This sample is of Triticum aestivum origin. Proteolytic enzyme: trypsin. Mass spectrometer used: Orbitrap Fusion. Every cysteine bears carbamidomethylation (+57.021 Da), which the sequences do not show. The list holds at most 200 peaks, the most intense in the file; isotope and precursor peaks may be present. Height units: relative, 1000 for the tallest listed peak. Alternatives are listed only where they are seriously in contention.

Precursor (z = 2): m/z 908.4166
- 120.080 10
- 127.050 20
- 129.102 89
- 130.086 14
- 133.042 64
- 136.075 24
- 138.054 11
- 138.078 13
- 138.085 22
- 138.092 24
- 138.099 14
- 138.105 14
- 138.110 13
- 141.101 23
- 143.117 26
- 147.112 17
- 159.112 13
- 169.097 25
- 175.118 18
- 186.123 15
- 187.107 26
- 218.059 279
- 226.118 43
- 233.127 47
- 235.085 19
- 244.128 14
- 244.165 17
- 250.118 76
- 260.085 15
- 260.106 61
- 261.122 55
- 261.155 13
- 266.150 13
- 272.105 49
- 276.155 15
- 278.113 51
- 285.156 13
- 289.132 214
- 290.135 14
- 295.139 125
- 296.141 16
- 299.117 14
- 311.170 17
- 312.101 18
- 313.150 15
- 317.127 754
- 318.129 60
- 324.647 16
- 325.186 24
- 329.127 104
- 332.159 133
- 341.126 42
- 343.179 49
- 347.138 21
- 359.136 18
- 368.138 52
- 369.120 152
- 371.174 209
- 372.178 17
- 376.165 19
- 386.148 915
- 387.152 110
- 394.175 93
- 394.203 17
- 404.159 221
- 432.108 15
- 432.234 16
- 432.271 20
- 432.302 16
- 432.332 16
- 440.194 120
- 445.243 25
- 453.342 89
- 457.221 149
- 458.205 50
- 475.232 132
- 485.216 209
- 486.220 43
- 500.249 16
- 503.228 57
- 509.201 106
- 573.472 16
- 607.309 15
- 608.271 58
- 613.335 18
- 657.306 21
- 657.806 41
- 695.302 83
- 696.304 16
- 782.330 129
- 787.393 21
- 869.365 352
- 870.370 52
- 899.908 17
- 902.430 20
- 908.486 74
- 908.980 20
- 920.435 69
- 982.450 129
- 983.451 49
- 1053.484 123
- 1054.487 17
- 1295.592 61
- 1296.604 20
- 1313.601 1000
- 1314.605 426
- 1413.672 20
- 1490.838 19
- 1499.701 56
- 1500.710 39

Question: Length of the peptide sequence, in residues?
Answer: 17 residues in total.

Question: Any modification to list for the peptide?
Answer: No.

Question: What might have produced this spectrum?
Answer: {"CGVSVPYAISSSVDCSK": 0.99}

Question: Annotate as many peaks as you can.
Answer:
y1-H2O: 129.10
y1-NH3: 130.09
a1: 133.04
imm. Y: 136.08
y1: 147.11
int. VS-CO: 159.11
int. VS-H2O: 169.10
int. VS: 187.11
b2: 218.06
int. GVS-H2O: 226.12
int. PY-CO: 233.13
int. GVS: 244.13
int. PY: 261.12
a3: 289.13
a3 M+1: 290.14
b3-H2O: 299.12
b3: 317.13
b3 M+1: 318.13
int. PYA: 332.16
y3-H2O: 376.17
b4-H2O: 386.15
b4-H2O M+1: 387.15
y3: 394.18
b4: 404.16
int. PYAI: 445.24
a5: 475.23
b5-H2O: 485.22
b5-H2O M+1: 486.22
b5: 503.23
y4: 509.20
y5: 608.27
y12^2: 657.31
y6: 695.30
y6 M+1: 696.30
y7: 782.33
y8: 869.37
y8 M+1: 870.37
p-NH3^2: 899.91
y9: 982.45
y9 M+1: 983.45
y10: 1053.48
y10 M+1: 1054.49
y12-H2O: 1295.59
y12-H2O M+1: 1296.60
y12: 1313.60
y12 M+1: 1314.61
y14: 1499.70
y14 M+1: 1500.71

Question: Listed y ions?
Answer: y1, y3, y4, y5, y6, y7, y8, y9, y10, y12 and y14.

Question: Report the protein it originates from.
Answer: Non-specific lipid-transfer protein (LOC123177917, A0A3B6FF82), residues 132 to 148; the same sequence is also encoded elsewhere (other genes: 10).